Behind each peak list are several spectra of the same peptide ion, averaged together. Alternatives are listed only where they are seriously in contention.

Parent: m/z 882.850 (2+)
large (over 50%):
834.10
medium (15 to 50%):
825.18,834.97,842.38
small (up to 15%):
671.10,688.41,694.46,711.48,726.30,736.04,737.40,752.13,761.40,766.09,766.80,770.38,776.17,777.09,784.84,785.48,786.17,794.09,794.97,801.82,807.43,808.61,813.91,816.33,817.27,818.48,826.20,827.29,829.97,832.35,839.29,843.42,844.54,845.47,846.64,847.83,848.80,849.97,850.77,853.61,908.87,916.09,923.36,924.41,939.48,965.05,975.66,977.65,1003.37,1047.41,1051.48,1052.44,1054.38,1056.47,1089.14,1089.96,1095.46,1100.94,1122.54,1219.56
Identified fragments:
923.36 → y7
737.40 → y12^2
842.38 → b7
825.18 → y7-H3PO4 or b7-NH3
834.10 → precursor-H3PO4^2
843.42 → b7 M+1
924.41 → y7 M+1
Candidate sequences:
#1 YQS[Phospho]SPAKPDSS[Phospho]FYK (confidence 0.25)
#2 YQSS[Phospho]PAKPDSS[Phospho]FYK (confidence 0.25)
#3 YQS[Phospho]SPAKPDS[Phospho]SFYK (confidence 0.20)
#4 YQSS[Phospho]PAKPDS[Phospho]SFYK (confidence 0.20)
The peaks do not settle the modification site.

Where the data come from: This one is from Plasmodium falciparum. The peptide ions were fragmented by CID. The fragment scans are low resolution (about ±0.5 m/z).